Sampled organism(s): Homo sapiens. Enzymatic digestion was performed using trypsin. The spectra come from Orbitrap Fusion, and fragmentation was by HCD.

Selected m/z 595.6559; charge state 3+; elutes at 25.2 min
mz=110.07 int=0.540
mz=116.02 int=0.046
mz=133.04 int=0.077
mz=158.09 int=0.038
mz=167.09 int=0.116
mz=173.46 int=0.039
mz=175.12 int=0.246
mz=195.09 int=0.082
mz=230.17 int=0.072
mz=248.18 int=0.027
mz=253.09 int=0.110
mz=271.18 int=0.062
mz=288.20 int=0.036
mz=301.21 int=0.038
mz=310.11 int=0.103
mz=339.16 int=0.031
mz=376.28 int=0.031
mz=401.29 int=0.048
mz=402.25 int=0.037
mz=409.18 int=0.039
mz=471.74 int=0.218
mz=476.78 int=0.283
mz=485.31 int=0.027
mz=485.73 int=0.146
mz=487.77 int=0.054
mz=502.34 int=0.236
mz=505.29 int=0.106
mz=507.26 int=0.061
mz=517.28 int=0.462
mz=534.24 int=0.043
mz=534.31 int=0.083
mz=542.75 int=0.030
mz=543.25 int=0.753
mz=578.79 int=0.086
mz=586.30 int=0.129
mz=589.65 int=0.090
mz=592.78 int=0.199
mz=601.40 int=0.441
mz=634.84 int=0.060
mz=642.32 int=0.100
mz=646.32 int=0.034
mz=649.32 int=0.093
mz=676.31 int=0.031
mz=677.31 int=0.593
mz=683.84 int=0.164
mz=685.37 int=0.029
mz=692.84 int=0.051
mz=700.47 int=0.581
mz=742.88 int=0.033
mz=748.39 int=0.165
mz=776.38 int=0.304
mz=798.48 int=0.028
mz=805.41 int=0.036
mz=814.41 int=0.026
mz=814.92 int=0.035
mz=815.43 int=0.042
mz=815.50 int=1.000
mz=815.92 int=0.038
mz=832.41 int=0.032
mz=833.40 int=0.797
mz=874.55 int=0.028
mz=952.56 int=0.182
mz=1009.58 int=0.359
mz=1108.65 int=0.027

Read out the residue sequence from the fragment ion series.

Precursor: m/z 595.6559; charge: 3+; neutral mass: 1783.946 Da.

We read the y series from the C-terminus, starting from water plus a proton (19.018):
y1 175.12: +156.10 = R
y2 288.20: +113.08 = L/I
y3 401.29: +113.09 = L/I
y4 502.34: +101.05 = T
y5 601.40: +99.06 = V
y6 700.47: +99.07 = V
y7 815.50: +115.03 = D
y8 952.56: +137.06 = H
y9 1009.58: +57.02 = G
y10 1108.65: +99.07 = V
Taking the last y ion from MH+ leaves 676.30 = a gap that this step does not resolve

The b-ion series, read from the N-terminus, with a start of 1.007 (one proton):
b1 301.21: +300.20 = A with the terminal +229.16
b2 402.25: +101.04 = T
b3 517.28: +115.03 = D
b4 677.31: +160.03 = C(+57.02)
b5 776.38: +99.07 = V
b6 833.40: +57.02 = G

The peptide matched here is [TMT6plex]-ATDC[Carbamidomethyl]VGHDVVTLLR; its mass is calculated as 1783.945 Da. The ladders do not distinguish L from I.

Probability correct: 0.99
Fragment assignments: 110.07 [imm. H], 133.04 [imm. C(cam)], 158.09 [y1-NH3+], 167.09 [int(GH-CO)], 175.12 [y1+], 195.09 [int(GH)], 230.17 [whole tag], 253.09 [int(HD)], 271.18 [y2-NH3+], 288.20 [y2+], 301.21 [b1+], 310.11 [int(GHD)], 401.29 [y3+], 402.25 [b2+], 409.18 [int(VGHD)], 476.78 [y8++], 485.31 [y4-NH3+], 485.73 [b7++], 502.34 [y4+], 505.29 [y9++], 517.28 [b3+], 534.24 [b8-H2O++], 543.25 [b8++], 589.65 [prec-H2O+++], 592.78 [b9++], 601.40 [y5+], 634.84 [y11++], 642.32 [b10++], 649.32 [a4+], 677.31 [b4+], 683.84 [b11-H2O++], 692.84 [b11++], 700.47 [y6+], 742.88 [y13++], 748.39 [a5+], 776.38 [b5+], 798.48 [y7-NH3+], 805.41 [a6+], 815.50 [y7+], 833.40 [b6+], 952.56 [y8+], 1009.58 [y9+], 1108.65 [y10+]